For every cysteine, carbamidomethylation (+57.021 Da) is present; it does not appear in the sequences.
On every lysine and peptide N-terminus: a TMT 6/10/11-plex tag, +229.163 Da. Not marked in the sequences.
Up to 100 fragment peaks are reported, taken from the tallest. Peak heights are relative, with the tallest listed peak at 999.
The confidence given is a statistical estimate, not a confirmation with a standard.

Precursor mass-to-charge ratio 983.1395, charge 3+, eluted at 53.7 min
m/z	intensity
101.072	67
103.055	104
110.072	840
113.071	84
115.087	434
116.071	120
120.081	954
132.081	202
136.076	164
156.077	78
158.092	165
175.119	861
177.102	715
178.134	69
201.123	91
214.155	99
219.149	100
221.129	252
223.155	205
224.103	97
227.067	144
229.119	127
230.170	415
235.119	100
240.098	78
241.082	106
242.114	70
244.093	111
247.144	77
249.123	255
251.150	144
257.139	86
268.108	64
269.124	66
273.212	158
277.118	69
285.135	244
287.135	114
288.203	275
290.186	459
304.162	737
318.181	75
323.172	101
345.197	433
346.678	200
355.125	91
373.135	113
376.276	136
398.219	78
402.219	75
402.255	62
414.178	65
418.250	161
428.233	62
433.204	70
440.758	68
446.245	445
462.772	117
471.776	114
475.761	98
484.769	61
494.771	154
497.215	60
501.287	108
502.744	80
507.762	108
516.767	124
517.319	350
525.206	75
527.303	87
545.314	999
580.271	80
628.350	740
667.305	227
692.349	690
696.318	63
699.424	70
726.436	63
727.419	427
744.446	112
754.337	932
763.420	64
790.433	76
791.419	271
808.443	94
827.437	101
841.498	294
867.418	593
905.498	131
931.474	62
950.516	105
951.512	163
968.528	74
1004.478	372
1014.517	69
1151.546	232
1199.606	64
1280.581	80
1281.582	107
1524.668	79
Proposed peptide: DTVM(ox)VR(cit)TFVEDQEFHISSFEER (90%); DTVM(ox)VRTFVEDQ(deam)EFHISSFEER (10%)
Localization is not certain.
Modifications: oxidation on M4 and citrullination on R6
Molecular formula: C126[13C]4H196N31[15N]O44S
Calculated mass: 2946.3908 Da
Intensity explained: 67%
Labelled peaks for the first candidate:
101.072: immonium Q
110.072: immonium H
120.081: immonium F
158.092: y1-NH3+
175.119: y1+
201.123: int TV
219.149: int FV-CO
221.129: int TF-CO
223.155: int HI-CO
229.119: int VE
230.170: whole tag
244.093: int DQ
247.144: int FV
249.123: int TF
251.150: int HI
257.139: int FH-CO
277.118: int EF
285.135: int FH
287.135: y2-NH3+
304.162: y2+
345.197: b1+
355.125: int EDQ-H2O
373.135: int EDQ
398.219: int FHI
414.178: int EFH
418.250: a2+
428.233: b2-H2O+
433.204: y3+
446.245: b2+
502.744: y8++
516.767: b7-NH3++
517.319: a3+
527.303: b3-H2O+
545.314: b3+
580.271: y4+
628.350: b4-CH4SO+
667.305: y5+
692.349: b4+
696.318: y11-NH3++
727.419: b5-CH4SO+
754.337: y6+
763.420: a5+
791.419: b5+
867.418: y7+
931.474: b6-NH3+
1004.478: y8+
1151.546: y9+
1280.581: y10+
1281.582: y10+ isotope

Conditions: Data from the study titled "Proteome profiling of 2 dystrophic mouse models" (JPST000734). Sample from Mus musculus. Sample conditions: strain: C57BL/6 background; material: tibialis anterior muscle; health: mixed: healthy and Duchenne muscular dystrophy models; time: 80 weeks of age; multiplexed genotypes: wild type, mdx, mdx52 (3 mice each); fraction: IEF fraction 18. Digestion enzyme: trypsin. Fragment spectra were generated by HCD and measured on Q Exactive.